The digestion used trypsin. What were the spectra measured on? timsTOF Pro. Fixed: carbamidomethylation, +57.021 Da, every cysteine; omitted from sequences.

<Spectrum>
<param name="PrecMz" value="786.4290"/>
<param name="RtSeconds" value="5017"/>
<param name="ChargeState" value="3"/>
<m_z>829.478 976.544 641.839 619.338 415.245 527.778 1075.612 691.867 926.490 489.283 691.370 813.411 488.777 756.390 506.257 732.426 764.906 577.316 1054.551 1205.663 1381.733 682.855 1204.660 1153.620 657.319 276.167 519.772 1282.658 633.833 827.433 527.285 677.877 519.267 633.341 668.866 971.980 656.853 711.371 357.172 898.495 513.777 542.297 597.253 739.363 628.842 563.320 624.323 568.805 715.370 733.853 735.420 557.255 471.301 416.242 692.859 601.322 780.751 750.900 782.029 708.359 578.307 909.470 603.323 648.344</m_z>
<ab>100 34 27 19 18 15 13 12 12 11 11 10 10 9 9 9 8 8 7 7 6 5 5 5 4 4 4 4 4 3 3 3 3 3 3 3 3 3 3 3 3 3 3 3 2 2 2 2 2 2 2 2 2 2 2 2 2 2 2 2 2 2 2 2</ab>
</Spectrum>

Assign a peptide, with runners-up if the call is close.
1. AKDLNDVGIQVEVFPILTETR, probability 99%

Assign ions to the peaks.
y(2): 276.167
y(7)++: 415.245
y(8)++: 488.777
y(8)++ 13C: 489.283
y(4): 506.257
b(10)-NH3++: 519.267
b(10)-NH3++ 13C: 519.772
b(10)++: 527.778
b(5): 542.297
b(11)-NH3++: 568.805
b(11)++: 577.316
y(5)-H2O: 601.322
y(5): 619.338
b(12)++: 641.839
b(6): 657.319
b(13)-NH3++: 682.855
b(13)++: 691.370
b(13)++ 13C: 691.867
y(6): 732.426
b(7)-NH3: 739.363
b(7): 756.390
b(14)++: 764.906
parent-NH3+++: 780.751
b(8): 813.411
y(7): 829.478
a(9): 898.495
b(9)-NH3: 909.470
b(9): 926.490
y(8): 976.544
b(10): 1054.551
y(9): 1075.612
b(11): 1153.620
y(10): 1204.660
y(10) 13C: 1205.663
b(12): 1282.658
b(13): 1381.733

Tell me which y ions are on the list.
y2, y4, y5, y6, y7, y8, y9 and y10.

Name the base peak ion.
mz=829.478; ion=y(7); description=the last 7 residues (PILTETR), charge 1+

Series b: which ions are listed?
b5, b6, b7, b8, b9, b10, b11, b12, b13 and b14.